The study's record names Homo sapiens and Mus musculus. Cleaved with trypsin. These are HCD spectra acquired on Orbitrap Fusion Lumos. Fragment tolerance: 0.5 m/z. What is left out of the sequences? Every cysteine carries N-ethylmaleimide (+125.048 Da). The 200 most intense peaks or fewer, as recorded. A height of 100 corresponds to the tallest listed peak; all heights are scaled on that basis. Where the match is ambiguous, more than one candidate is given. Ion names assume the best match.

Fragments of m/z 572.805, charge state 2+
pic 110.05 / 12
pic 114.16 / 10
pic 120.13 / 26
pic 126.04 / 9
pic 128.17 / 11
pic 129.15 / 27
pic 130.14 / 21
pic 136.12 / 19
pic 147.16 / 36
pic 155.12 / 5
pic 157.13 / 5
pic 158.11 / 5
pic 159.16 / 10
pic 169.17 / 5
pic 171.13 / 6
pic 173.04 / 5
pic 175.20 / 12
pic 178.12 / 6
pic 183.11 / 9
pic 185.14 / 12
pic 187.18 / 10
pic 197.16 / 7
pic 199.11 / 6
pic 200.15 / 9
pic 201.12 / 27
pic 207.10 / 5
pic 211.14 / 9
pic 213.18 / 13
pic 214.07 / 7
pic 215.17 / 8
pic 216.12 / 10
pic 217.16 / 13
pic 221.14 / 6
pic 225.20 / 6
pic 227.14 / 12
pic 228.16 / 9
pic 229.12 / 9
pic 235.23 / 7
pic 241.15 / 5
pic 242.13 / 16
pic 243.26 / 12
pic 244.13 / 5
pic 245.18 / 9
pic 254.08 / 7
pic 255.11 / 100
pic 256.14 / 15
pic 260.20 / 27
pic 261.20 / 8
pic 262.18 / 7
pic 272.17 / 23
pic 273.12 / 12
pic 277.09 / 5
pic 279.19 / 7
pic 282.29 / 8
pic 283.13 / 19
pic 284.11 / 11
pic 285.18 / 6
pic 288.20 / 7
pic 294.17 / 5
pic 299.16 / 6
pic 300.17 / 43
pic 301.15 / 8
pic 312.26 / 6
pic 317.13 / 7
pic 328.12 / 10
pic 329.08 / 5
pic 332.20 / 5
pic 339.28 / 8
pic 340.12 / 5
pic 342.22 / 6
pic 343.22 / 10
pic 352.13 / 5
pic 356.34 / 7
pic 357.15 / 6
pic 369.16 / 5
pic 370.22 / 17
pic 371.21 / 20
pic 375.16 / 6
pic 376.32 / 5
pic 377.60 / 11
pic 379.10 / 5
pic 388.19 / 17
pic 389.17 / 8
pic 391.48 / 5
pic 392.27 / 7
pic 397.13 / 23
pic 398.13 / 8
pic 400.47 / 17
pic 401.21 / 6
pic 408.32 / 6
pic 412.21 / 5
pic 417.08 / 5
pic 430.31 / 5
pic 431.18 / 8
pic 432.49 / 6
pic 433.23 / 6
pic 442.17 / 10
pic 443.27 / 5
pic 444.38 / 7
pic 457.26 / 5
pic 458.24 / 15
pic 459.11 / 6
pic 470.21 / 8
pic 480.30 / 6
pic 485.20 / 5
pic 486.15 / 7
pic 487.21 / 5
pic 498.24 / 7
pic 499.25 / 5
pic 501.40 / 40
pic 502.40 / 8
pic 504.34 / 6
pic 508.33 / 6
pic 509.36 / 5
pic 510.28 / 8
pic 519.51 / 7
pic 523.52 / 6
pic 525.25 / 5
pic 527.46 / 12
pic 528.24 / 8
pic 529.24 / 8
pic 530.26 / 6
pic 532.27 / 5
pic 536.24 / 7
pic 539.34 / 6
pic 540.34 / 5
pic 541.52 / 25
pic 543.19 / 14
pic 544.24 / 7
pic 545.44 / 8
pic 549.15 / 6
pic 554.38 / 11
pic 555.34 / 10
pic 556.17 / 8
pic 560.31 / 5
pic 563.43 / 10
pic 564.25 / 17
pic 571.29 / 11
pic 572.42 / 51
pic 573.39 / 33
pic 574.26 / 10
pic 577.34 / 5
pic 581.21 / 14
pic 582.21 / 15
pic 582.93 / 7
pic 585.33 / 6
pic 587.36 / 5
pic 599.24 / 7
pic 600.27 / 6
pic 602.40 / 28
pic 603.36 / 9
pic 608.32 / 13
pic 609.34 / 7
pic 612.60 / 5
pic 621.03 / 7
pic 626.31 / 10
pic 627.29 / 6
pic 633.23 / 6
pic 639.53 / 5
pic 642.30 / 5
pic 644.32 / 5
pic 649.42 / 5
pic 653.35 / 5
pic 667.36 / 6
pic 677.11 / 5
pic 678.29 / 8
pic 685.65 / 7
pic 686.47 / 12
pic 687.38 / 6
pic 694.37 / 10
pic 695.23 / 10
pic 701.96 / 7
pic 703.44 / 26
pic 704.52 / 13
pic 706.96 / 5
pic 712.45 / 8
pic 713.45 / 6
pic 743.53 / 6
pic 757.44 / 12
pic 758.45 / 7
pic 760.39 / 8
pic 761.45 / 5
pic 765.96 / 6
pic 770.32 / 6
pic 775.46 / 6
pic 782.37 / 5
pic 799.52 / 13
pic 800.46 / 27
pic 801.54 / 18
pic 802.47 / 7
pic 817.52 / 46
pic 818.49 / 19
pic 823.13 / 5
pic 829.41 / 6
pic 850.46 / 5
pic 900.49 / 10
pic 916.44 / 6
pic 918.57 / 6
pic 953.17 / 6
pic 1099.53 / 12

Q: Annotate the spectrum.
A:
- 147.16: y1
- 260.20: y2
- 388.19: y3
- 501.40: y4
- 602.40: y5
- 703.44: y6
- 817.52: y7
- 328.12: b2
- 442.17: b3
- 543.19: b4
- 644.32: b5
- 757.44: b6
- 129.15: y1-H2O
- 370.22: y3-H2O
- 371.21: y3-NH3
- 585.33: y5-NH3
- 799.52: y7-H2O
- 800.46: y7-NH3
- 525.25: b4-H2O
- 626.31: b5-H2O
- 201.12: a1
- 300.17: a2
- 502.40: y4 13C
- 603.36: y5 13C
- 704.52: y6 13C
- 758.45: b6 13C
- 801.54: y7-NH3 13C
- 818.49: y7 13C

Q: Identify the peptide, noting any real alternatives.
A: CVNTTLQIK
How sure: 99%
Alternative assignments: none found

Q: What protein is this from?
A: Adenylyl cyclase-associated protein 1 (CAP1, Q01518, Homo sapiens), residues 356 to 364 (shared; other genes: 1).